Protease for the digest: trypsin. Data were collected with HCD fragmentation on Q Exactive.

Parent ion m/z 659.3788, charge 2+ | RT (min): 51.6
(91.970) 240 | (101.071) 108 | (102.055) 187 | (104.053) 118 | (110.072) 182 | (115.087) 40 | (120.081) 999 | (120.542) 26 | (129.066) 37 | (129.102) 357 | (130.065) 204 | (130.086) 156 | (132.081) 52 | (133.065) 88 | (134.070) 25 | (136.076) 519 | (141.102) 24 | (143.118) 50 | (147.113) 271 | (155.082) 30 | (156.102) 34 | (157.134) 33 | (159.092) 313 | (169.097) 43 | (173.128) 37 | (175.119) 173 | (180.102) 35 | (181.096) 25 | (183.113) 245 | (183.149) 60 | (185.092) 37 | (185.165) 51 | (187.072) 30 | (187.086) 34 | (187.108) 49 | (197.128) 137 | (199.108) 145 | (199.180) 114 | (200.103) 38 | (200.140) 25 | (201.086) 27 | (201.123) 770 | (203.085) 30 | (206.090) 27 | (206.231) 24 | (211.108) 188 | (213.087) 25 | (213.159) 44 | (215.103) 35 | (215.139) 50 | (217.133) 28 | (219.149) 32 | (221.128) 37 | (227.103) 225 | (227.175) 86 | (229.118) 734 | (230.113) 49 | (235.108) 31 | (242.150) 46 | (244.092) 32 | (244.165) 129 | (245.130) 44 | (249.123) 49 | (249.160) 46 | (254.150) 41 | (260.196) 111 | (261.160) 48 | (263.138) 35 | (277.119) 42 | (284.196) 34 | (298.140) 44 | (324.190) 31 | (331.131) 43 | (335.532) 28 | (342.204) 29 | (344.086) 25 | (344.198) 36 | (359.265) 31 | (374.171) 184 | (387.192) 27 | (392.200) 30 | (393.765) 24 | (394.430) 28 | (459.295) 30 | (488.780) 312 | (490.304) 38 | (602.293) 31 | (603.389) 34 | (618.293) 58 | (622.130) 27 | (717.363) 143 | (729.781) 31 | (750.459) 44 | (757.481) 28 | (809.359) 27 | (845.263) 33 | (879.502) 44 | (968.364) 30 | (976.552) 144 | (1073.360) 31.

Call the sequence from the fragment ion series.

The precursor m/z of 659.3788 at charge 2+ translates to a neutral mass of 1316.743 Da.

y ions: C-terminus first, starting mass water plus a proton (19.018):
y1 147.113: +128.095 = K
y2 260.196: +113.083 = L/I
y3 359.265: +99.069 = V
y4 490.304: +131.039 = M
y5 603.389: +113.085 = L/I
y6 750.459: +147.070 = F
y7 879.502: +129.043 = E
y8 976.552: +97.050 = P
Subtract the last y ion from the whole peptide (MH+): 341.20 = a gap, not read here

b ions in order from the N-terminus, measured from a proton (1.007):
b2 229.118: +228.111 = a mass that would fit D + L/I, or E + V, or M + P
b3 342.204: +113.086 = L/I

The steps fix (228.111 Da)LPEFLMVLK, where a mass stands for residues that they leave open. Mass does not tell L from I, so L stands for either.

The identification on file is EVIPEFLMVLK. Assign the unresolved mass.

- EV: calculated 228.111, observed 228.111
Total: 1316.741 Da calculated, 1316.743 Da from the precursor.

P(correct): 99%
Labelled peaks: 102.06 = a1 | 104.05 = imm(M) | 120.08 = imm(F) | 129.10 = y1-H2O | 130.09 = y1-NH3 | 147.11 = y1 | 185.17 = int. VI-CO | 199.11 = int. PE-CO | 201.12 = a2 | 211.11 = b2-H2O | 213.16 = int. VI | 227.10 = int. PE | 229.12 = b2 | 245.13 = int. LM | 249.12 = int. EF-CO | 260.20 = y2 | 261.16 = int. FL | 277.12 = int. EF | 324.19 = b3-H2O | 342.20 = b3 | 344.20 = int. LMV | 359.27 = y3 | 374.17 = int. PEF | 392.20 = int. FLM | 488.78 = y8^2+ | 490.30 = y4 | 603.39 = y5 | 618.29 = int. PEFLM | 717.36 = int. PEFLMV | 750.46 = y6 | 879.50 = y7 | 976.55 = y8